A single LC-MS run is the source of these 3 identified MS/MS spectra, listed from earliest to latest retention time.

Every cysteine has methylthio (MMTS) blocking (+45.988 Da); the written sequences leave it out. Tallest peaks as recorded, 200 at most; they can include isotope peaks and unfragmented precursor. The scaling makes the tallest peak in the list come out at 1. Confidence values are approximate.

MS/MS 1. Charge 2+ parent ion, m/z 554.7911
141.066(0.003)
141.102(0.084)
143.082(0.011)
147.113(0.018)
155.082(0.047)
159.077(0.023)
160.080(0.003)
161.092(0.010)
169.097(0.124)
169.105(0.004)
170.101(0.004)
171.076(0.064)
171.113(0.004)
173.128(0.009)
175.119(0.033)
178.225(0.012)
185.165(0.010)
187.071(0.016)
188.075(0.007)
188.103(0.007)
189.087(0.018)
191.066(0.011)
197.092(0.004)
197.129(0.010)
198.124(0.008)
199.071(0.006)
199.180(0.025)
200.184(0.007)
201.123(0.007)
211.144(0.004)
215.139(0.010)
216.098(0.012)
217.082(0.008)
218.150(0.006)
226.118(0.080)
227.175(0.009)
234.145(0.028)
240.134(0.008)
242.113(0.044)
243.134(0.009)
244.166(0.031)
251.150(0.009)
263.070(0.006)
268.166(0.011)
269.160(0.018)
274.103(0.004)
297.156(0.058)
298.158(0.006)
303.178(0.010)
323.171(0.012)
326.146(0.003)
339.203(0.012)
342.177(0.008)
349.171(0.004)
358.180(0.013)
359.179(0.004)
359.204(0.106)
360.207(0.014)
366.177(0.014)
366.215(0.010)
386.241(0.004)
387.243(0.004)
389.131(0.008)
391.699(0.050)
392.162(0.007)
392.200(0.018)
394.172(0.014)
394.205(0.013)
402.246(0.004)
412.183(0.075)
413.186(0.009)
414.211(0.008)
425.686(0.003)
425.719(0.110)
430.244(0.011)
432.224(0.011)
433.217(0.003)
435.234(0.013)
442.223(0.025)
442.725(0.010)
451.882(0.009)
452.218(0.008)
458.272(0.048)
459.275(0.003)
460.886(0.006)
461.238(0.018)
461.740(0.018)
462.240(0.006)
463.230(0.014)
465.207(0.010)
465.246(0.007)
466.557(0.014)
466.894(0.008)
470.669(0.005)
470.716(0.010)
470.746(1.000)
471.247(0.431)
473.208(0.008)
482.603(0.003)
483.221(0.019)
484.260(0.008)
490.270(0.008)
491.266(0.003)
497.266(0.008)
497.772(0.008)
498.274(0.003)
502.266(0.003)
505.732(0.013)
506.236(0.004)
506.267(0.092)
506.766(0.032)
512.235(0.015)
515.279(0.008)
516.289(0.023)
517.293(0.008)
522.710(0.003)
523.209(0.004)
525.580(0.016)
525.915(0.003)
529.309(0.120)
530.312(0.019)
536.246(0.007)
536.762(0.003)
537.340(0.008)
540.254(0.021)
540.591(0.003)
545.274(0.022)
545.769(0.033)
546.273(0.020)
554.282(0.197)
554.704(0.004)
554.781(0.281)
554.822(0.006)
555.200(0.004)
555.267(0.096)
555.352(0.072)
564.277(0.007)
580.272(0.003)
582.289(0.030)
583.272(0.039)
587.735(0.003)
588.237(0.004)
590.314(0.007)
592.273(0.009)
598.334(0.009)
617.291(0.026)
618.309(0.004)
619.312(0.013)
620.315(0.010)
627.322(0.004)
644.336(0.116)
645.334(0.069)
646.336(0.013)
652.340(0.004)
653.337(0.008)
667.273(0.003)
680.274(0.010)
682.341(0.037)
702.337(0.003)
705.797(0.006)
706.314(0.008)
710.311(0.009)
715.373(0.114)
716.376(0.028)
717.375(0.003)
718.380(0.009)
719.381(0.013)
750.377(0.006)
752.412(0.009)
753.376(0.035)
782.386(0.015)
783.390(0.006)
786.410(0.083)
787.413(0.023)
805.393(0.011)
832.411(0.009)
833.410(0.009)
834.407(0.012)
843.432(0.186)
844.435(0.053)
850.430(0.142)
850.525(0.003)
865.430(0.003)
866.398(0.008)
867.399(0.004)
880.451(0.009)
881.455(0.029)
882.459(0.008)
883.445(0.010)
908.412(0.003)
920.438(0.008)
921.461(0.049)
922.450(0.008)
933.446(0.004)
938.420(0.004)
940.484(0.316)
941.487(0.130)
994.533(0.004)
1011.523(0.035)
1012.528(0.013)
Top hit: PAPGAADAVPSR - 99%
Modified residues: none; Calculated mass: 1107.5673 Da; Precursor mass error: +0.3 ppm; Share of listed intensity explained: 60%; Source protein: RNA polymerase II elongation factor ELL (Ell, O08856); Protein positions: 165-176; Stretches of unproven order: P10-S11
Peaks accounted for:
* 470.746 = y(10)^2+
* 471.247 = y(10)^2+ isotope
* 940.484 = y(10)
* 843.432 = y(9)
* 941.487 = y(10) isotope
* 169.097 = b(2)
* 529.309 = y(5)
* 644.336 = y(6)
* 715.373 = y(7)
* 359.204 = y(3)
* 506.267 = y(11)^2+
* 141.102 = a(2)
* 786.410 = y(8)
* 226.118 = APG internal
* 412.183 = PGAAD internal
* 645.334 = y(6) isotope
* 297.156 = APGA internal
* 844.435 = y(9) isotope
* 458.272 = y(4)
* 155.082 = PG internal
* 1011.523 = y(11)
* 175.119 = y(1)
* 506.766 = y(11)^2+ isotope
* 716.376 = y(7) isotope
* 787.413 = y(8) isotope
* 159.077 = AD-28 internal
* 530.312 = y(5) isotope
* 483.221 = PGAADA internal
* 187.071 = AD internal
* 360.207 = y(3) isotope
* 394.205 = b(5)
* 1012.528 = y(11) isotope
* 646.336 = y(6) 2nd isotope
* 323.171 = b(4)
* 268.166 = AVP internal
* 143.082 = AA internal
* 197.129 = VP internal
* 366.215 = a(5)
* 413.186 = PGAAD internal isotope
* 342.177 = y(3)-17
* 465.246 = b(6)
* 298.158 = APGA internal isotope
* 750.377 = b(9)
* 170.101 = b(2) isotope
* 171.113 = AV internal
* 580.272 = b(7)
* 459.275 = y(4) isotope
* 160.080 = AD-28 internal isotope
* 717.375 = y(7) 2nd isotope

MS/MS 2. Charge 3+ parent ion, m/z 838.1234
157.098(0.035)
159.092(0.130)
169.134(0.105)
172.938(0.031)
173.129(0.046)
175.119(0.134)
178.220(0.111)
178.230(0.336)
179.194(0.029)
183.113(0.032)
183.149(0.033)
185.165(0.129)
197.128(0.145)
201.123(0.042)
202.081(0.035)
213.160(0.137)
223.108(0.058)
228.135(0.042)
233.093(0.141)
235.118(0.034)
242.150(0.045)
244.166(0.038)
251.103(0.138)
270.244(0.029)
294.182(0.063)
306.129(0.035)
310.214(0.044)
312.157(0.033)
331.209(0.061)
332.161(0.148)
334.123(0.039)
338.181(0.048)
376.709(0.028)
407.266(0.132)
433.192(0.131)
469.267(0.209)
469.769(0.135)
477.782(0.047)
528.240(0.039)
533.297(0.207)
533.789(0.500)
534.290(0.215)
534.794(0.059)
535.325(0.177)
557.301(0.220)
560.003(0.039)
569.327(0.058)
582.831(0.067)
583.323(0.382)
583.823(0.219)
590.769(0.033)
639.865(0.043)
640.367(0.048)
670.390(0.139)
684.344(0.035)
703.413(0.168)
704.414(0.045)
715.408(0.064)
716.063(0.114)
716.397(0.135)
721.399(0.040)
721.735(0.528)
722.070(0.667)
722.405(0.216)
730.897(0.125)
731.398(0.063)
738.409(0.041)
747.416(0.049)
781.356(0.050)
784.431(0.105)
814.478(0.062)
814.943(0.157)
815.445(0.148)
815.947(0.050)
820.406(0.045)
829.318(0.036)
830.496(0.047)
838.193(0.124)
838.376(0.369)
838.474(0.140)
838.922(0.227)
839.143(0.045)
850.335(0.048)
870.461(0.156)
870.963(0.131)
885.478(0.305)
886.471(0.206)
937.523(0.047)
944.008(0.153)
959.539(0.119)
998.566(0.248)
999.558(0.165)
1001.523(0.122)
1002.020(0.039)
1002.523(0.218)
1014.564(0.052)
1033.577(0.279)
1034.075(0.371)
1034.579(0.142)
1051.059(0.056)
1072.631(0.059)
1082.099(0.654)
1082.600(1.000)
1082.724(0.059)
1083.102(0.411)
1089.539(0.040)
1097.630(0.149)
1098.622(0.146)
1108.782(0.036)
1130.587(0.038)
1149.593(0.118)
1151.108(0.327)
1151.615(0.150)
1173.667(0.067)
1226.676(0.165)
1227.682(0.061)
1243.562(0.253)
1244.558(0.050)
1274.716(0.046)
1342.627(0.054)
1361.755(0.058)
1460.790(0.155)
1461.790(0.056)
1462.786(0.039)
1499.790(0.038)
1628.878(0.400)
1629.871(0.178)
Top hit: YSVPPVLQPAPHQ(+0.98)VITNLPEGVR - 99%
Modified residues: deamidation on Q13; Calculated mass: 2511.3486 Da; Precursor mass error: -0.1 ppm; Share of listed intensity explained: 49%; Source protein: Nuclear receptor co-repressor 1 (Ncor1, E9Q9Y2); Protein positions: 6-28; Stretches of unproven order: Y1-S2, P5-Q8, P9-A10, P11-H12, P19-E20, G21-V22
Peaks accounted for:
* 1082.600 = y(20)^2+ isotope
* 722.070 = y(20)^3+ isotope
* 1082.099 = y(20)^2+
* 721.735 = y(20)^3+
* 1083.102 = y(20)^2+ 2nd isotope
* 1628.878 = y(15)
* 1034.075 = y(19)^2+ isotope
* 885.478 = y(8)
* 1033.577 = y(19)^2+
* 998.566 = y(9)
* 557.301 = y(5)
* 722.405 = y(20)^3+ 2nd isotope
* 1629.871 = y(15) isotope
* 535.325 = PPVLQ internal
* 1226.676 = y(11)
* 814.943 = y(15)^2+
* 870.461 = y(16)-17^2+
* 1460.790 = y(13)
* 1097.630 = y(10)
* 332.161 = b(3)-18
* 815.445 = y(15)^2+ isotope
* 1034.579 = y(19)^2+ 2nd isotope
* 233.093 = b(2)-18
* 670.390 = y(6)
* 251.103 = b(2)
* 175.119 = y(1)
* 407.266 = PPVL internal
* 870.963 = y(16)-17^2+ isotope
* 730.897 = y(13)^2+
* 784.431 = y(7)
* 294.182 = VPP internal
* 731.398 = y(13)^2+ isotope
* 331.209 = y(3)
* 1227.682 = y(11) isotope
* 223.108 = a(2)
* 1461.790 = y(13) isotope
* 815.947 = y(15)^2+ 2nd isotope
* 310.214 = PVL internal
* 1462.786 = y(13) 2nd isotope

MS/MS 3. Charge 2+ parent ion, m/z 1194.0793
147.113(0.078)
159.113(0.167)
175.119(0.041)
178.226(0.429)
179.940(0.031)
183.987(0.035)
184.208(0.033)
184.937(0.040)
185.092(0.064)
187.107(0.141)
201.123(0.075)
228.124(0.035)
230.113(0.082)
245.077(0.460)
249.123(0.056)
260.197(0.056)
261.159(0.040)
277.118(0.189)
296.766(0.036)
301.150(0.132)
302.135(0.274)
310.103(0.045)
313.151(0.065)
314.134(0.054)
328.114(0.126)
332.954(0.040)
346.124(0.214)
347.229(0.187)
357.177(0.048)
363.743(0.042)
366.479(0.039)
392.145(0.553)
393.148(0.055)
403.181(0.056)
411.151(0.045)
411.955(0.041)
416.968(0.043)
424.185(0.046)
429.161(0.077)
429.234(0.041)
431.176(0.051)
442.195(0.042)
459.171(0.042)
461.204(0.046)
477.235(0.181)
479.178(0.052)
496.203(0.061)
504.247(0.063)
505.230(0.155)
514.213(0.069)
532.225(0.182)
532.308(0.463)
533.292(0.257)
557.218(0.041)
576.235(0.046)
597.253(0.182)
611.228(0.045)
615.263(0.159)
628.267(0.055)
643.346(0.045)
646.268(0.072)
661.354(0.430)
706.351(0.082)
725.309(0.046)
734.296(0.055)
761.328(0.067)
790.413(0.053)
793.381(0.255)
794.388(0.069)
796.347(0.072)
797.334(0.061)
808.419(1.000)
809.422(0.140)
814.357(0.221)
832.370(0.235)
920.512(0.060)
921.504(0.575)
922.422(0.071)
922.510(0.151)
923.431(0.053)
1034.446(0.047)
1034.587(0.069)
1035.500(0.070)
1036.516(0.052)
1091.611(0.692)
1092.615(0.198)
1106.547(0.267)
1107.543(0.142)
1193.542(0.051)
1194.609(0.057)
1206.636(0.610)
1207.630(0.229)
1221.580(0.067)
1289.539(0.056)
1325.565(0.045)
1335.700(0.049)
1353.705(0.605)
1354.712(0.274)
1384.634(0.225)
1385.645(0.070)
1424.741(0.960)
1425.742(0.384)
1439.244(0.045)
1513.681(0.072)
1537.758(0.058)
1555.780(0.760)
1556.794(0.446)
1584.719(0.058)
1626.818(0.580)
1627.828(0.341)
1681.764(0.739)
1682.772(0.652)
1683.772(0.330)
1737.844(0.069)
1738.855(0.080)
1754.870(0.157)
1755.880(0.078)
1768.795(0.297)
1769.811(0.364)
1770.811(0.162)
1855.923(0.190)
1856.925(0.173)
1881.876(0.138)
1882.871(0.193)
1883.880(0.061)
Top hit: SVDETTQAMAFDGIIFQ(+0.98)GQSLK - 90%; alternatively SVDETTQAMAFDGIIFQGQ(+0.98)SLK - 5%
Modified residues: deamidation on Q17; Calculated mass: 2386.1362 Da; Precursor mass error: +3.3 ppm; Share of listed intensity explained: 61%; Source protein: Splicing factor U2AF 65 kDa subunit (U2af2, P26369); Protein positions: 204-225; Stretches of unproven order: S1-V2, G18-Q19
Peaks accounted for (first sequence):
* 808.419 = y(7)
* 1424.741 = y(13)
* 1555.780 = y(14)
* 1091.611 = y(10)
* 1206.636 = y(11)
* 1353.705 = y(12)
* 1626.818 = y(15)
* 921.504 = y(8)
* 532.308 = y(5)
* 245.077 = DE internal
* 1556.794 = y(14) isotope
* 661.354 = y(6)
* 1425.742 = y(13) isotope
* 1627.828 = y(15) isotope
* 302.135 = b(3)
* 1354.712 = y(12) isotope
* 832.370 = b(8)
* 1207.630 = y(11) isotope
* 814.357 = b(8)-18
* 346.124 = DET internal
* 1092.615 = y(10) isotope
* 1855.923 = y(17)
* 277.118 = FQ(+0.98) internal
* 347.229 = y(3)
* 532.225 = b(5)
* 1856.925 = y(17) isotope
* 159.113 = a(2)
* 615.263 = b(6)-18
* 1754.870 = y(16)
* 922.510 = y(8) isotope
* 187.107 = b(2)
* 809.422 = y(7) isotope
* 301.150 = TQA internal
* 328.114 = DET-18 internal
* 230.113 = TQ internal
* 1738.855 = y(16)-17 isotope
* 147.113 = y(1)
* 1755.880 = y(16) isotope
* 201.123 = SL internal
* 1737.844 = y(16)-17
* 514.213 = b(5)-18
* 1034.587 = y(9)
* 761.328 = b(7)
* 1537.758 = y(14)-18
* 260.197 = y(2)
* 249.123 = FQ(+0.98)-28 internal
* 403.181 = a(4)
* 790.413 = y(7)-18
* 431.176 = b(4)
* 1335.700 = y(12)-18
* 1034.446 = b(10)
* 643.346 = y(6)-18
* 261.159 = IF internal

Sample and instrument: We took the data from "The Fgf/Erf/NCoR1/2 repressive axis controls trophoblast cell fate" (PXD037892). Sample source (organism): Mus musculus. The study asks how Fgf/Erk signalling inhibition in mouse trophoblast stem cells turns the repressor Erf into a partner of the NCoR1/2 co-repressor complex to drive differentiation. Flag-tagged Erf or Tbl1x was pulled down from nuclear extracts of PD0325901-treated cells and interactors were identified by mass spectrometry. These two runs are Tbl1x-3xFlag pull-downs after PD treatment. Sample details: strain: TSGFP trophoblast stem cell line; material: trophoblast stem cells; genotype: Tbl1x-3xFlag overexpression; treatment: PD0325901; dose: 3 µM; extract: anti-FLAG co-immunoprecipitation of nuclear extract, on-bead digest; method: Orbitrap Fusion Lumos. Digest: trypsin. Frag. method: HCD.